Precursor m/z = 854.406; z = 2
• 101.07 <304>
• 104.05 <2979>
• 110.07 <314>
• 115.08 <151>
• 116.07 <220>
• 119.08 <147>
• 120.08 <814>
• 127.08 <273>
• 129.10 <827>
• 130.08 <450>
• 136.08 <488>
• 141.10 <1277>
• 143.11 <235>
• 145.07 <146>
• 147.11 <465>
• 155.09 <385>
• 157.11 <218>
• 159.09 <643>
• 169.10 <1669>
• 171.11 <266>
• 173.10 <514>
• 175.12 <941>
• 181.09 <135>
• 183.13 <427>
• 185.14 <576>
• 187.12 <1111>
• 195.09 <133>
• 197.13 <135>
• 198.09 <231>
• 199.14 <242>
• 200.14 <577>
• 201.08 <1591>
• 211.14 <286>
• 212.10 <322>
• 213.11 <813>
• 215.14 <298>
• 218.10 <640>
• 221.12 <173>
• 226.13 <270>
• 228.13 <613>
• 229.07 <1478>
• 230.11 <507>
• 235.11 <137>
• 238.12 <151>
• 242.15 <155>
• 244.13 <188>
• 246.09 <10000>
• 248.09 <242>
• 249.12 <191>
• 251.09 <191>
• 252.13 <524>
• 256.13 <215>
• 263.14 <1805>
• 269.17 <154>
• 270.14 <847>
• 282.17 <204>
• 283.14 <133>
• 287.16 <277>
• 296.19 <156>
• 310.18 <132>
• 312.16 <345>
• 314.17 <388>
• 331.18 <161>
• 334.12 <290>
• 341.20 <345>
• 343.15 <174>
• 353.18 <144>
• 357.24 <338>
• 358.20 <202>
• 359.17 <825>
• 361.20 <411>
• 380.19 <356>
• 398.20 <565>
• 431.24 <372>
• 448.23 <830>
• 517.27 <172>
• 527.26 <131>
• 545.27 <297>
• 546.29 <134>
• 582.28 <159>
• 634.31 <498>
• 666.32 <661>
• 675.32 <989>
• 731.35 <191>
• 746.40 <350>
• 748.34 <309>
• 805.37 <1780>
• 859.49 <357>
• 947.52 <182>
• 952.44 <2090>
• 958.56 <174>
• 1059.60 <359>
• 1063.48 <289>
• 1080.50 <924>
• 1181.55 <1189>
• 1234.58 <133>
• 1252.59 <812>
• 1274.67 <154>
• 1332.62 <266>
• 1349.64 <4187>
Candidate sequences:
- MNIPATQFGNWSWR [0.99]
Modified residues: none
Elemental formula: C78H110N22O20S
Explained intensity: 56%
Backbone bonds with an ion: 11 of 13
Precursor neutral mass: 1706.797 Da
Residues the ladder does not order: M1-N2, G9-N10
Fragment annotation:
imm(M): 104.05
imm(F): 120.08
y1-H2O: 157.11
imm(W): 159.09
y1: 175.12
int NI-CO: 200.14
a2: 218.10
int NI: 228.13
b2: 246.09
int PAT: 270.14
a3: 331.18
b3: 359.17
y2: 361.20
int PATQ: 398.20
y3: 448.23
b5: 527.26
int PATQF: 545.27
y4: 634.31
y11-H2O 2+: 666.32
y11 2+: 675.32
y6: 805.37
y7: 952.44
y8-NH3: 1063.48
y8: 1080.50
y9: 1181.55
y10-H2O: 1234.58
y10: 1252.59
y11-NH3: 1332.62
y11: 1349.64

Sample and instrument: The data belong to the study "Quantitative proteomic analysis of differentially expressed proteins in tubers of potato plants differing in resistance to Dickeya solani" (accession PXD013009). The sample was taken from Solanum tuberosum. Experimental condition: material: tuber tissue. The peptides come from proteins digested with trypsin. The measurements were made on Q Exactive.